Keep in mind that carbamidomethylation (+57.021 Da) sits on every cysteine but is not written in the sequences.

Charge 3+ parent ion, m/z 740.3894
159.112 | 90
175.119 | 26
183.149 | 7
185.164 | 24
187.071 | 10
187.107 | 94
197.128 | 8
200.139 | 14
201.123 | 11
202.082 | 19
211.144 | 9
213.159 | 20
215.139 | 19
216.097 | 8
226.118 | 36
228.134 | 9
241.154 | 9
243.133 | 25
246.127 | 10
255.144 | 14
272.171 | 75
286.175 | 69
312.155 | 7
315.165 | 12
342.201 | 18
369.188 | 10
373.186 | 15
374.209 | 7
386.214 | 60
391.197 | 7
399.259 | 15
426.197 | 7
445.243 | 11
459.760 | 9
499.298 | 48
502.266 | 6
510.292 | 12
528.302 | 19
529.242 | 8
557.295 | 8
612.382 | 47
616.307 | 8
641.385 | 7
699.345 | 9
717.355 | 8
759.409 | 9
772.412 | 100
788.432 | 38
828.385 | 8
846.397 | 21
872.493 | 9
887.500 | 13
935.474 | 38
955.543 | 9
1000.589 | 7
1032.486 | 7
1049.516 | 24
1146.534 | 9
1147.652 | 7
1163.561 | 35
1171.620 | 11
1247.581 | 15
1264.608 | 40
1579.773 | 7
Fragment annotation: y1 +R 175.12 | y2 +P 272.17 | y3 +N 386.21 | y4 +L 499.30 | y5 +L 612.38 | y6 +C 772.41 | y7 +Y 935.47 | y8 +N 1049.52 | y9 +N 1163.56 | y10 +T 1264.61 | b2 +SV 187.11 | b3 +V 286.18 | b4 +I 399.26 | b5 +E 528.30 | b6 +I 641.39 | b9 +SNI 955.54 | y2-NH3 255.14 | y3-NH3 369.19 | y8-NH3 1032.49 | y9-NH3 1146.53 | y10-NH3 1247.58 | b5-H2O 510.29 | a2 159.11 | int(VI-CO) 185.16 | int(IT-H2O) 197.13 | int(NI-CO) 200.14 | int(IS) 201.12 | int(SN) 202.08 | int(VI) 213.16 | int(IT) 215.14 | int(TN) 216.10 | int(NI) 228.13 | int(IE) 243.13 | int(ISN) 315.17 | int(VIE) 342.20
Peptide: SVVIEISNITNNYCLLNPR, probability 0.99
Mods: only the fixed ones; Formula: C96H159N27O31S; Theoretical neutral mass: 2218.1416 Da; Precursor mass error: +2.1 ppm; Cleavages seen: 15 of 18; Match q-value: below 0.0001; Protein: DELTA-sagatoxin-Srs1a-like (apnl, A0A671XUX8); Location: 17-35; Taxon: Sparus aurata; Residues the ladder does not order: S1-V2, S7-I9

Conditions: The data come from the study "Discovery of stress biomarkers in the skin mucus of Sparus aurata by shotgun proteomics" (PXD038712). The origin of the sample is Sparus aurata. The sample: material: skin mucus; treatment: hypoxia. Protease used: trypsin. MS/MS acquired on Q Exactive.